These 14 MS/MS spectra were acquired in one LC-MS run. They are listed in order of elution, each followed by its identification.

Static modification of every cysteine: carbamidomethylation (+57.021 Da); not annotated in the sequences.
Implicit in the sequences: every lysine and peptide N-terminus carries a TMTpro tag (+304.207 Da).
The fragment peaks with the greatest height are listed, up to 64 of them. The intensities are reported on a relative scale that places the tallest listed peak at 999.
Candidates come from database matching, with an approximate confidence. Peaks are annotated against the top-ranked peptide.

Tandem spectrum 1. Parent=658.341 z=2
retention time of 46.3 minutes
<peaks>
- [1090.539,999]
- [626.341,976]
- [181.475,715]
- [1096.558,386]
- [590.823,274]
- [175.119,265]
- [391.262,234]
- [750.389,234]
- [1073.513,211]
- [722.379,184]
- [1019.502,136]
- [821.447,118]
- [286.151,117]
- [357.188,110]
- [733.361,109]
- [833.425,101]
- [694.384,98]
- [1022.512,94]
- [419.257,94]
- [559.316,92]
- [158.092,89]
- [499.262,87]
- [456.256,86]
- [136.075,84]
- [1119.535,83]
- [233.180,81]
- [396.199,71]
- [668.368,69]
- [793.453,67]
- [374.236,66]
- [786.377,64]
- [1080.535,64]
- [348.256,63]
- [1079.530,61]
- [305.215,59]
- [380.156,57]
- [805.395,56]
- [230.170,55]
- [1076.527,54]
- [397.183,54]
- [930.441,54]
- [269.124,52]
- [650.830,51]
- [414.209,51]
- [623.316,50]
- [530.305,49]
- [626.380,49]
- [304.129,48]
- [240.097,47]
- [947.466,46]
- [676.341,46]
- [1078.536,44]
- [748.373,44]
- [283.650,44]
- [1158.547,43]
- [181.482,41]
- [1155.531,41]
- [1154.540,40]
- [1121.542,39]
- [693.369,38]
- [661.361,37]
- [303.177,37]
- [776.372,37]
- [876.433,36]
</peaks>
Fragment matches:
y1	175.119
y2	303.177
y4	530.305
y5	693.369
y6	750.389
b1	419.257
b3	623.316
b4	786.377
y1-NH3	158.092
y2-NH3	286.151
y3-NH3	414.209
y5-NH3	676.341
y6-NH3	733.361
y7-CH4SO	833.425
b3-CH4SO	559.316
b4-CH4SO	722.379
b5-CH4SO	821.447
a1	391.262
precursor-CH4SO 2+	626.341
Y immonium	136.075
tag ion	305.215
Rank 1: NM[+15.9949]GYVQQR, probability 0.99
Elemental formula: C49[13C]7H91N15[15N]2O17S
Precursor neutral mass: 1314.667 Da

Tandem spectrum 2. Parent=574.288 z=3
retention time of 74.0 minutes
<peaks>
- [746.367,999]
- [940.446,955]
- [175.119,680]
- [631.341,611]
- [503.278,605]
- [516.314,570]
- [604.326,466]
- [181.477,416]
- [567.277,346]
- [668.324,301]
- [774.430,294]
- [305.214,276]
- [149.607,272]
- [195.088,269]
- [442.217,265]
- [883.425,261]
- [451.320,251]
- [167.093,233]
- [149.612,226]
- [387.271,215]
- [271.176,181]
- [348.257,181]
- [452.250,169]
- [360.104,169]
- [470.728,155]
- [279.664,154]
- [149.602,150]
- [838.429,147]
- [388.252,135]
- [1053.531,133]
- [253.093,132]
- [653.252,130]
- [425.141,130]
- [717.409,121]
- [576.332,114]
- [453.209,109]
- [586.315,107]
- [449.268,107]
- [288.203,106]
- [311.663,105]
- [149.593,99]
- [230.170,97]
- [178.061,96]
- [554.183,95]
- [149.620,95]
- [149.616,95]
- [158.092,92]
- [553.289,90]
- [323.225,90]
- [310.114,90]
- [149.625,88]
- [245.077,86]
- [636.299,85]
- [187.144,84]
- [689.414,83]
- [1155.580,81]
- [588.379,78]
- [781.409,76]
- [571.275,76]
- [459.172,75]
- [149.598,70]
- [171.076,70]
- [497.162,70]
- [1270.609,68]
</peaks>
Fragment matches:
y1	175.119
y2	288.203
y3	387.271
y4	516.314
y5	631.341
y6	746.367
y7	883.425
y7 2+	442.217
y8	940.446
y8 2+	470.728
y9	1053.531
b1	452.250
b2	567.277
b3	668.324
b4	781.409
b5	838.429
y1-NH3	158.092
y2-NH3	271.176
b2-CH4SO	503.278
b3-CH4SO	604.326
b4-CH4SO	717.409
b5-CH4SO	774.430
internal GH-CO	167.093
internal GH	195.088
internal DE	245.077
internal HD	253.093
internal GHD	310.114
internal DDE	360.104
internal GHDD	425.141
internal DDEV	459.172
internal HDDE	497.162
tag ion	305.214
Rank 1: M[+15.9949]DTIGHDDEVIR, probability 0.99
Elemental formula: C65[13C]7H118N18[15N]2O26S
Protein: Ubiquitin carboxyl-terminal hydrolase 9X (Usp9x, P70398)
Taxon: Mus musculus
Precursor neutral mass: 1719.842 Da

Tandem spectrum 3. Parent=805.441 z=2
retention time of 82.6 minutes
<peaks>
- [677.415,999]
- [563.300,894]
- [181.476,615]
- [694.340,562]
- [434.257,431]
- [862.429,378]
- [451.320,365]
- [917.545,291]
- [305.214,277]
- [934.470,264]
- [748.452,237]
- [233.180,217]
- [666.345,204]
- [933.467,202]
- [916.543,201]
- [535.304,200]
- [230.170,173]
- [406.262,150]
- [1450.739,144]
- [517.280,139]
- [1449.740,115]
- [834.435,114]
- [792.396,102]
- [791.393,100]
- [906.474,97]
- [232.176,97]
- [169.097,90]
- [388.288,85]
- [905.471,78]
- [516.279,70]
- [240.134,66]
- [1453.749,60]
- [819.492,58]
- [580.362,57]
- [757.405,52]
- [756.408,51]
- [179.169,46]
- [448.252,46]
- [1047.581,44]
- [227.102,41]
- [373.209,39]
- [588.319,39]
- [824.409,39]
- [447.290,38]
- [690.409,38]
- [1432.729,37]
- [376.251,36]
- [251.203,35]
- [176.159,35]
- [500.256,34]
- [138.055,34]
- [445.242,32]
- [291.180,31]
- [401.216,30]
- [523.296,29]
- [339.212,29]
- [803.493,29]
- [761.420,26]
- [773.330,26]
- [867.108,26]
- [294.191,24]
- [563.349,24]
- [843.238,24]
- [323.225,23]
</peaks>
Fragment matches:
y1	451.320
y2	580.362
y3	677.415
y4	748.452
y5	819.492
y6	916.543
y7	1047.581
b1	434.257
b2	563.300
b3	694.340
b4	791.393
b5	862.429
b6	933.467
a1	406.262
a2	535.304
a3	666.345
a5	834.435
a6	905.471
internal PA	169.097
internal PE	227.102
internal PAA	240.134
tag ion	305.214
b4 M+1	792.396
Rank 1: EEMPAAPEK, probability 0.99
Elemental formula: C58[13C]14H118N12[15N]4O22S
Protein: Neurofilament heavy polypeptide (Nefh, P19246)
Taxon: Mus musculus
Precursor neutral mass: 1608.867 Da

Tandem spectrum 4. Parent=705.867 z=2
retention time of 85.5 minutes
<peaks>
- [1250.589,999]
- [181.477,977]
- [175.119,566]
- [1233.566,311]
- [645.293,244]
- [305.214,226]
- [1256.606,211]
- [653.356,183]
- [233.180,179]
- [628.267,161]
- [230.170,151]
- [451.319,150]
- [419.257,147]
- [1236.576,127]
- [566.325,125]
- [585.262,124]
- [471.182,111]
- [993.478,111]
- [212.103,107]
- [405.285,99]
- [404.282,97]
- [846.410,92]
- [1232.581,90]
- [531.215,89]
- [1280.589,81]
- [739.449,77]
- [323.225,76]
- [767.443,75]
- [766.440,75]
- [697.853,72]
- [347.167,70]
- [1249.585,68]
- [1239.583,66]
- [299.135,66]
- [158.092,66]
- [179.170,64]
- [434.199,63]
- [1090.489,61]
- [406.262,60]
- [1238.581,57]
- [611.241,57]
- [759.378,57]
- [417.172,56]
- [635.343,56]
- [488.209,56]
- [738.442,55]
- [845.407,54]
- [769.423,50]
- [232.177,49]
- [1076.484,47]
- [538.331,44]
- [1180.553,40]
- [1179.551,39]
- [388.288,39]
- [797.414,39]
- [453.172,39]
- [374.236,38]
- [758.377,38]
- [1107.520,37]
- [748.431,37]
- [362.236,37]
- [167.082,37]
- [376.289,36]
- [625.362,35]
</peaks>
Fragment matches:
y1	175.119
y3	347.167
y4	434.199
y6	645.293
y7	758.377
y8	845.407
b1	419.257
b2	566.325
b3	653.356
b4	766.440
y1-NH3	158.092
y4-NH3	417.172
y5-NH3	531.215
y6-NH3	628.267
b3-H2O	635.343
b4-H2O	748.431
a2	538.331
a3	625.362
a4	738.442
internal PNS	299.135
internal PNSGD	471.182
tag ion	305.214
Rank 1: NFSLPNSGDR, probability 0.99
Elemental formula: C54[13C]7H96N16[15N]2O20
Protein: KN motif and ankyrin repeat domain-containing protein 4 (Kank4, Q6P9J5)
Taxon: Mus musculus
Precursor neutral mass: 1409.719 Da

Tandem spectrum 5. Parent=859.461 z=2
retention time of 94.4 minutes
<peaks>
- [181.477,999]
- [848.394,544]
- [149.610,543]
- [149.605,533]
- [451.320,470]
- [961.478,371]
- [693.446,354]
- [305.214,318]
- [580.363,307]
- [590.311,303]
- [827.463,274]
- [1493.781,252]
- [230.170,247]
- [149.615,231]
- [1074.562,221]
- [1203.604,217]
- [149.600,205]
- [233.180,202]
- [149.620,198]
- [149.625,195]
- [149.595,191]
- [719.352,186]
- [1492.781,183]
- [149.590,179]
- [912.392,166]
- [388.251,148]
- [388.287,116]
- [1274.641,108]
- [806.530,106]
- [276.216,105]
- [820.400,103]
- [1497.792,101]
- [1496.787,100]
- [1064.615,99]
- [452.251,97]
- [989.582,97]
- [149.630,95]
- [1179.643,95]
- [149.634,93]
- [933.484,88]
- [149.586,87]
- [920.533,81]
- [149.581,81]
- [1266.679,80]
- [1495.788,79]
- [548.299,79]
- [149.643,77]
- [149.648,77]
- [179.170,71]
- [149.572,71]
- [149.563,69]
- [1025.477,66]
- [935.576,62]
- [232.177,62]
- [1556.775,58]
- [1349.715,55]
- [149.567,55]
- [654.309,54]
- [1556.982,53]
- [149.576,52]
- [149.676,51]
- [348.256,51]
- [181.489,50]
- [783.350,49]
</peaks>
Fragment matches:
y1	451.320
y2	580.363
y3	693.446
y4	806.530
y5	935.576
y6	1064.615
y7	1179.643
y8	1266.679
b1	452.251
b3	654.309
b4	783.350
b5	912.392
b6	1025.477
b3-CH4SO	590.311
b4-CH4SO	719.352
b5-CH4SO	848.394
b6-CH4SO	961.478
b7-CH4SO	1074.562
b8-CH4SO	1203.604
precursor-CH4SO 2+	827.463
tag ion	305.214
Rank 1: M[+15.9949]SDEEILEK, probability 0.99
Elemental formula: C61[13C]14H126N12[15N]4O26S
Precursor neutral mass: 1716.907 Da

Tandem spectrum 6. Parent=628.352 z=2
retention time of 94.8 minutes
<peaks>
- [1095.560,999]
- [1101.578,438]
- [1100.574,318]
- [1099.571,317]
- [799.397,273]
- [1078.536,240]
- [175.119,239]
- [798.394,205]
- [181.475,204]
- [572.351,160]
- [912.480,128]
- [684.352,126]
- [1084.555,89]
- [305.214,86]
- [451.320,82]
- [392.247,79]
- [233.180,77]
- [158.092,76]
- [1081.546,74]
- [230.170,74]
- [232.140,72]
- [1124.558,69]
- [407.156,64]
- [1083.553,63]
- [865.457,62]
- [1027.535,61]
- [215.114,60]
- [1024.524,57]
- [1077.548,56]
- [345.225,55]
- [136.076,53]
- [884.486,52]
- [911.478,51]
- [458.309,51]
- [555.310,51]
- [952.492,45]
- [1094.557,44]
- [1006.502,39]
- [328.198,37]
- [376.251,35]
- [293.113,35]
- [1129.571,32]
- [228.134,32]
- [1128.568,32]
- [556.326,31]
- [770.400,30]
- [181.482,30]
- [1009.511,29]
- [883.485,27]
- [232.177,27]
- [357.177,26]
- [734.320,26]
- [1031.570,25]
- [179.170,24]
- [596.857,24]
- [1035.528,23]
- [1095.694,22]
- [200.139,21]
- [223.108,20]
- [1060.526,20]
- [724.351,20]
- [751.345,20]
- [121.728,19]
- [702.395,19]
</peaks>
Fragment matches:
y1	175.119
y2	232.140
y3	345.225
y4	458.309
y5	572.351
b1	392.247
b2	555.310
b3	684.352
b4	798.394
b5	911.478
y1-NH3	158.092
y2-NH3	215.114
y3-NH3	328.198
a4	770.400
a5	883.485
internal ENL	357.177
internal YEN	407.156
Y immonium	136.076
tag ion	305.214
Rank 1: SYENLLGR, probability 0.99
Elemental formula: C49[13C]7H91N13[15N]2O17
Precursor neutral mass: 1254.689 Da

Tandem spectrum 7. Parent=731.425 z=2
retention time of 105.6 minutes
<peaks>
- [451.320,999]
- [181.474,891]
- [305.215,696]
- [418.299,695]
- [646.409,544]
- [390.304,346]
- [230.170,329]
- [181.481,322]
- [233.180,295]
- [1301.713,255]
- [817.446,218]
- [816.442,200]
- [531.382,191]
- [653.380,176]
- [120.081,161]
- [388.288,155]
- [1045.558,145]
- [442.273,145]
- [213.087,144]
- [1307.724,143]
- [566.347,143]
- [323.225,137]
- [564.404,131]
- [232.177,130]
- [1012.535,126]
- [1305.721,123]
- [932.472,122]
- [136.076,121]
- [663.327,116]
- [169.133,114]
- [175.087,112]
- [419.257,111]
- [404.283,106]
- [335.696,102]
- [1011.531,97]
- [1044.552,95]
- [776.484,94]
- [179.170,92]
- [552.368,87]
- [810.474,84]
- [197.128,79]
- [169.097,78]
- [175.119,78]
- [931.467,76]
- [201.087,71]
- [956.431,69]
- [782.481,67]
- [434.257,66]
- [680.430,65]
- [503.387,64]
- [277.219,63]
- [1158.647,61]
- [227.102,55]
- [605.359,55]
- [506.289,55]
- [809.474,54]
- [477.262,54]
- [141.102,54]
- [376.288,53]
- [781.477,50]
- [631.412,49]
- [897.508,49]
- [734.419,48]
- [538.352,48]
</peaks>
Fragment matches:
y1	451.320
y2	566.347
y3	653.380
y4	816.442
y5	931.467
y6	1044.552
b1	418.299
b2	531.382
b3	646.409
b4	809.474
b6	1011.531
a1	390.304
a2	503.387
a4	781.477
Y immonium	136.076
tag ion	305.215
Rank 1: LLDYSDK, probability 0.90 / ILDYSDK, probability 0.05
Mass alone cannot separate the I and L versions.
Elemental formula: C54[13C]14H110N10[15N]4O20
Precursor neutral mass: 1460.835 Da

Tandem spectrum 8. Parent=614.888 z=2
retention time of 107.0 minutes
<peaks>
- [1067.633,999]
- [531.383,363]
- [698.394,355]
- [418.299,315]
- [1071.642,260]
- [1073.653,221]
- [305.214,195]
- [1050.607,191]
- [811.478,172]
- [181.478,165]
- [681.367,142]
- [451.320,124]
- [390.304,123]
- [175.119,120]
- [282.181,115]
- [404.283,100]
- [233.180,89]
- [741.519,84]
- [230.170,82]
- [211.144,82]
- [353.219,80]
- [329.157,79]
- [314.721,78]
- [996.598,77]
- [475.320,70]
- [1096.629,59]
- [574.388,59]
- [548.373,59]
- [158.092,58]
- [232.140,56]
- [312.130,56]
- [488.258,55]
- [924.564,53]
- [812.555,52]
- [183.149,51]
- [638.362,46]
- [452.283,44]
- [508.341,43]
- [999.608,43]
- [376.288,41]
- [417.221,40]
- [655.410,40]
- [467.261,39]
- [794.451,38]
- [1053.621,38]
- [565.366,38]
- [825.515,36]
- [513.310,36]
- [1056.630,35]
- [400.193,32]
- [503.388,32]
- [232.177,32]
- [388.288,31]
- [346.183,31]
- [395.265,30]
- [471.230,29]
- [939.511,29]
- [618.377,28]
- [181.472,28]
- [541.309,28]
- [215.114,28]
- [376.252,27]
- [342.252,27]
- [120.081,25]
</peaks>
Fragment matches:
y1	175.119
y2	232.140
y3	346.183
y4	417.221
y5	488.258
y7	698.394
y8	811.478
b1	418.299
b2	531.383
b4	741.519
b5	812.555
y1-NH3	158.092
y2-NH3	215.114
y3-NH3	329.157
y4-NH3	400.193
y5-NH3	471.230
y7-NH3	681.367
y8-NH3	794.451
a1	390.304
a2	503.388
internal PLA	282.181
internal PLAA	353.219
internal LPLA	395.265
internal PLAAN	467.261
tag ion	305.214
Rank 1: LLPLAANGR, probability 0.99
Elemental formula: C49[13C]7H98N14[15N]2O14
Precursor neutral mass: 1227.761 Da

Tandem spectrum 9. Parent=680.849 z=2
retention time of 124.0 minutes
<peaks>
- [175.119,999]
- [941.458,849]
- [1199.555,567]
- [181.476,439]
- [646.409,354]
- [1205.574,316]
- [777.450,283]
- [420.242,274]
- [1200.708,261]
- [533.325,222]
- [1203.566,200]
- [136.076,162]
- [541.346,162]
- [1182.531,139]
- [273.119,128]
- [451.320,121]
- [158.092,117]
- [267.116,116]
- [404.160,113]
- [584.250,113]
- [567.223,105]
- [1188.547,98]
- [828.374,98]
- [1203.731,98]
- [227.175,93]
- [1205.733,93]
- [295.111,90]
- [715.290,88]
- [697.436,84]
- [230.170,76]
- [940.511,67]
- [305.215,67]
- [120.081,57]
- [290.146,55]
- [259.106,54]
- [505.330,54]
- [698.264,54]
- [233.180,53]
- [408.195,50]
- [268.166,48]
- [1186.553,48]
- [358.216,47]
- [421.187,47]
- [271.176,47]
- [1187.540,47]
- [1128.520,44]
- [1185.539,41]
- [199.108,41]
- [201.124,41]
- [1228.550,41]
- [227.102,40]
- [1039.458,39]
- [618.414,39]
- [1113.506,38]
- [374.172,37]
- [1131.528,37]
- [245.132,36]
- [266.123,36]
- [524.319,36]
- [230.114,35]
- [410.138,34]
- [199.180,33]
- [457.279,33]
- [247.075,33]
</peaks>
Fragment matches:
y1	175.119
y2	290.146
y3	421.187
y4	584.250
y5	715.290
y6	828.374
y7	941.458
b1	420.242
b2	533.325
b3	646.409
b4	777.450
b5	940.511
y1-NH3	158.092
y2-NH3	273.119
y3-NH3	404.160
y4-NH3	567.223
y5-NH3	698.264
a2	505.330
a3	618.414
internal IL-CO	199.180
internal IL	227.175
internal LM	245.132
internal MD	247.075
internal MY-CO	267.116
internal MY	295.111
internal ILM	358.216
internal LMY	408.195
internal YMD	410.138
Y immonium	136.076
tag ion	305.215
Rank 1: DILMYMDR, probability 0.99
Elemental formula: C53[13C]7H98N12[15N]2O17S2
Precursor neutral mass: 1359.683 Da

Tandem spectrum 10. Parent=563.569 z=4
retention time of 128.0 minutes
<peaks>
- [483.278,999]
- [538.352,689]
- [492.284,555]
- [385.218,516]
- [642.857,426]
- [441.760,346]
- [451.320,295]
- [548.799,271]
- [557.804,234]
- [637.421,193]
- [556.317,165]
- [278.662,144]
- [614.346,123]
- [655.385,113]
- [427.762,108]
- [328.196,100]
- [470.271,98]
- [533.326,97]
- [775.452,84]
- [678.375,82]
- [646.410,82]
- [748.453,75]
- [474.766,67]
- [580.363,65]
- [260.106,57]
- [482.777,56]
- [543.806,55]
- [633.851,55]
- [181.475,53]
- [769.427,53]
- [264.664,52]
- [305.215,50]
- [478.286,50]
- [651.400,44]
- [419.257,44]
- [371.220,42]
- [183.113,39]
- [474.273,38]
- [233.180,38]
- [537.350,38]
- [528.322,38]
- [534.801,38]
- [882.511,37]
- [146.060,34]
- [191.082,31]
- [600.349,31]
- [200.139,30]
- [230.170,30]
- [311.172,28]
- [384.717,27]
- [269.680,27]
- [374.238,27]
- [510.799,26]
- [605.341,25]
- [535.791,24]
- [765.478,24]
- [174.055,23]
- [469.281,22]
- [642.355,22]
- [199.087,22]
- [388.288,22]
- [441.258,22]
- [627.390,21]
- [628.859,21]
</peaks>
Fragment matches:
y1	451.320
y2	538.352
y2 2+	269.680
y3	637.421
y4	765.478
b2	419.257
b3	556.317
b3 2+	278.662
b4	655.385
b4 2+	328.196
b5	769.427
b5 2+	385.218
b6	882.511
b6 2+	441.760
b7 2+	492.284
b8 2+	557.804
b9 2+	614.346
b10 2+	642.857
b11 2+	678.375
y4-NH3	748.453
y4-H2O 2+	374.238
b7-H2O 2+	483.278
b8-H2O 2+	548.799
b9-H2O 2+	605.341
b10-H2O 2+	633.851
a3	528.322
a4	627.390
internal MQ	260.106
tag ion	305.215
Rank 1: GGHVNLTMLGAMQVSK, probability 0.99
Elemental formula: C85[13C]14H169N23[15N]4O27S2
Protein: Succinyl-CoA:3-ketoacid coenzyme A transferase 1, mitochondrial (Oxct1, Q9D0K2)
Taxon: Mus musculus
Precursor neutral mass: 2250.247 Da

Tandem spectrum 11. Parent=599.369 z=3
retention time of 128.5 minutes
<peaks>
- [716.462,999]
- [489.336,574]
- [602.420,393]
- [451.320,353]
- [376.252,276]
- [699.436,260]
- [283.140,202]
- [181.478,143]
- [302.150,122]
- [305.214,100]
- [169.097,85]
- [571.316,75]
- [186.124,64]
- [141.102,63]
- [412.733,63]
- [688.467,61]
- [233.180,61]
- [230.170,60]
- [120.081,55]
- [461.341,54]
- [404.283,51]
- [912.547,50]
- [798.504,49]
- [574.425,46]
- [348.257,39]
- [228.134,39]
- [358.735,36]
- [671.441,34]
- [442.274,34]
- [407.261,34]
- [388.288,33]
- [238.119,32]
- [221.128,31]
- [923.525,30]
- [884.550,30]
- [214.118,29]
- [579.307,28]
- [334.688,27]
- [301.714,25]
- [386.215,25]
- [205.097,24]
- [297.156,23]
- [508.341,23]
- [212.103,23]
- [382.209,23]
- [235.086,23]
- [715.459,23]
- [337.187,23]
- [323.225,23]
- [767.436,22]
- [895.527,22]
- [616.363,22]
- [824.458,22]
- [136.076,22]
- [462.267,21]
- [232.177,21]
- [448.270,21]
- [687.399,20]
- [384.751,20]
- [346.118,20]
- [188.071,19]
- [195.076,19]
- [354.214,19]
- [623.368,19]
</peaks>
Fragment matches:
y1	451.320
y3	699.436
y4	798.504
y5	912.547
b1	376.252
b2	489.336
b3	602.420
b4	716.462
b6	884.550
y5-NH3	895.527
a1	348.257
a2	461.341
a3	574.425
a4	688.467
internal PA-CO	141.102
internal PA	169.097
internal NV-CO	186.124
internal NP	212.103
internal NV	214.118
internal IN	228.134
internal NPA	283.140
internal PANV	382.209
F immonium	120.081
tag ion	305.214
Rank 1: ALINPANVTFK, probability 0.99
Elemental formula: C71[13C]14H140N16[15N]4O21
Protein: Acyl-protein thioesterase 1 (Lypla1, P97823)
Taxon: Mus musculus
Precursor neutral mass: 1795.085 Da

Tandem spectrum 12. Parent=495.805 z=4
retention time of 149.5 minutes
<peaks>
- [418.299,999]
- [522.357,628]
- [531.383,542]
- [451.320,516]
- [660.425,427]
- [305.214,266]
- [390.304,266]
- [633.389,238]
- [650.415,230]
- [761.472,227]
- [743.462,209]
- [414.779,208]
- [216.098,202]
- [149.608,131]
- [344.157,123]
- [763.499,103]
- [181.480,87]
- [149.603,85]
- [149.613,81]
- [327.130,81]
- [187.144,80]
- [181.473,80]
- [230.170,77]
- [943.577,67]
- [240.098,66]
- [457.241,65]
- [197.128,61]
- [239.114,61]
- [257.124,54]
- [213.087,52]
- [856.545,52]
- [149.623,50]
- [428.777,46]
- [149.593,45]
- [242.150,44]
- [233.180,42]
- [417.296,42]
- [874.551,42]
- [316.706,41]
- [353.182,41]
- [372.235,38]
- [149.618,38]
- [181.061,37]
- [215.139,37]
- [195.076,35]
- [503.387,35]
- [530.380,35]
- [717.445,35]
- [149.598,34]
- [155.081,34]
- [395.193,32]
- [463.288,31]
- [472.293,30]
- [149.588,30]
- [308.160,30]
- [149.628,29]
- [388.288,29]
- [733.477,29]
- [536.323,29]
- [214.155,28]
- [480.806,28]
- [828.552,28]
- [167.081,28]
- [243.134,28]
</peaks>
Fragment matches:
y1	451.320
y2	522.357
y3	650.415
y4	763.499
b1	418.299
b2	531.383
b3	660.425
b4	761.472
b5	874.551
y3-NH3	633.389
b4-H2O	743.462
b5-H2O	856.545
b6-H2O	943.577
a1	390.304
a2	503.387
a4	733.477
internal TL-CO	187.144
internal TL-H2O	197.128
internal QL-CO	214.155
internal TL	215.139
internal SQ	216.098
internal QL	242.150
internal IE	243.134
internal QQ	257.124
internal SQQ	344.157
internal LSQQ	457.241
tag ion	305.214
Rank 1: IIETLSQQLQAK, probability 0.99
Elemental formula: C76[13C]14H156N18[15N]4O26
Protein: Prefoldin subunit 2 (Pfdn2, O70591)
Taxon: Mus musculus
Precursor neutral mass: 1979.191 Da

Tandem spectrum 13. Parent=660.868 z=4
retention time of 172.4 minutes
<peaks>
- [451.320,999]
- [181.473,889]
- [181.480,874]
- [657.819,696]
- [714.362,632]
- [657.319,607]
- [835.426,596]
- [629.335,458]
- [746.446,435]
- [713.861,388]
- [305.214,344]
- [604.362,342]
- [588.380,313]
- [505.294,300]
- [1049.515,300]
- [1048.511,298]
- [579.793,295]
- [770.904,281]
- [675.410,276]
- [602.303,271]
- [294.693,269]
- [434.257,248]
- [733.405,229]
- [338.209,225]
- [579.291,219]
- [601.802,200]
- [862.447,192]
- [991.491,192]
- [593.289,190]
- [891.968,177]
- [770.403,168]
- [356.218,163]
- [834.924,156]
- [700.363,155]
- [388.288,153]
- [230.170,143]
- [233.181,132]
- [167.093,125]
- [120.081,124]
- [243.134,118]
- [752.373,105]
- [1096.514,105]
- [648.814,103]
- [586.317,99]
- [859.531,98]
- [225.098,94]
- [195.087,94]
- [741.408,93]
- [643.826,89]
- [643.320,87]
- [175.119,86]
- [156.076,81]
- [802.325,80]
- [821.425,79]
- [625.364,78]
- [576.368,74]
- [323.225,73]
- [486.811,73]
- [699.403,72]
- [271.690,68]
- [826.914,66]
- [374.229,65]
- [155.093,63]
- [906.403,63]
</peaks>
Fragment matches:
y1	451.320
y2	588.380
y2 2+	294.693
y3	675.410
y3 2+	338.209
y4	746.446
y5	859.531
y6 2+	486.811
b1	434.257
b2	505.294
b3	604.362
b4	733.405
b5	862.447
b6	991.491
b7	1048.511
b8 2+	593.289
b9 2+	657.319
b10 2+	713.861
b11 2+	770.403
b12 2+	834.924
a3	576.368
internal GH-CO	167.093
internal GH	195.087
internal SH	225.098
internal LE	243.134
internal LLE	356.218
tag ion	305.214
b9 2+ M+1	657.819
b10 2+ M+1	714.362
b11 2+ M+1	770.904
b7 M+1	1049.515
Rank 1: EAVEEEGHQLLELIASHK, probability 0.99
Elemental formula: C104[13C]14H192N26[15N]4O37
Precursor neutral mass: 2639.443 Da

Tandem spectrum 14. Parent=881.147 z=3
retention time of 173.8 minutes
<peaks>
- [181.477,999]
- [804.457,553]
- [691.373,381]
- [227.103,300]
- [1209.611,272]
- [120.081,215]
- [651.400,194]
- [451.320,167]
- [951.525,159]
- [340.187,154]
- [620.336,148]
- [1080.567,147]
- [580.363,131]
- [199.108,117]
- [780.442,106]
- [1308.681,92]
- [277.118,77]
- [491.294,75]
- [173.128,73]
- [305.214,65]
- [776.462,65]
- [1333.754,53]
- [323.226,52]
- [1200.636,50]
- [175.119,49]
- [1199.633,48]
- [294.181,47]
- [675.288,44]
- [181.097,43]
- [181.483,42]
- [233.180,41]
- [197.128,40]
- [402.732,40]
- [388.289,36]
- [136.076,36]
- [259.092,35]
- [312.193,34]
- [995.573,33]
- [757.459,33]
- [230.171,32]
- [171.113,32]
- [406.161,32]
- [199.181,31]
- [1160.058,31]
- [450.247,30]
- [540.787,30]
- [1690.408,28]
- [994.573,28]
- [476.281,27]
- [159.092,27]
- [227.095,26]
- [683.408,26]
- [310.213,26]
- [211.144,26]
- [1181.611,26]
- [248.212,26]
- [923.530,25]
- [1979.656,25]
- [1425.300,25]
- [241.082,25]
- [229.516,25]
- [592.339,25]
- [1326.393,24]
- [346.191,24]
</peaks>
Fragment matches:
y1	451.320
y2	580.363
y3	651.400
y4	780.442
y6	994.573
y9	1333.754
b1	491.294
b2	620.336
b3	691.373
b4	804.457
b5	951.525
b6	1080.567
b7	1209.611
b8	1308.681
a2	592.339
a4	776.462
a5	923.530
a7	1181.611
internal VP	197.128
internal PE-CO	199.108
internal PE	227.103
internal EE-H2O	241.082
internal EE	259.092
internal FE	277.118
internal PEL	340.187
internal FEE	406.161
F immonium	120.081
W immonium	159.092
tag ion	305.214
y6 M+1	995.573
Rank 1: WEALFEEVPELLTEAEK, probability 0.99
Elemental formula: C110[13C]14H191N21[15N]4O37
Protein: Bifunctional purine biosynthesis protein ATIC (Atic, Q9CWJ9)
Taxon: Mus musculus
Precursor neutral mass: 2640.419 Da

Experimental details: The study covers Homo sapiens and Mus musculus. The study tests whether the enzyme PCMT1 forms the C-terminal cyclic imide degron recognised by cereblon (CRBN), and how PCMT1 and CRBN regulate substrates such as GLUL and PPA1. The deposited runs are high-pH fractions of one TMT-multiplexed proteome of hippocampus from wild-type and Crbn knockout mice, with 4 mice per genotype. Experimental condition: run type: fraction series; material: hippocampus; tmt channels: wild type and Crbn knockout mice (4 each); fraction: 10. Proteins were proteolysed with trypsin. Fragmentation: HCD; instrument: Orbitrap Eclipse.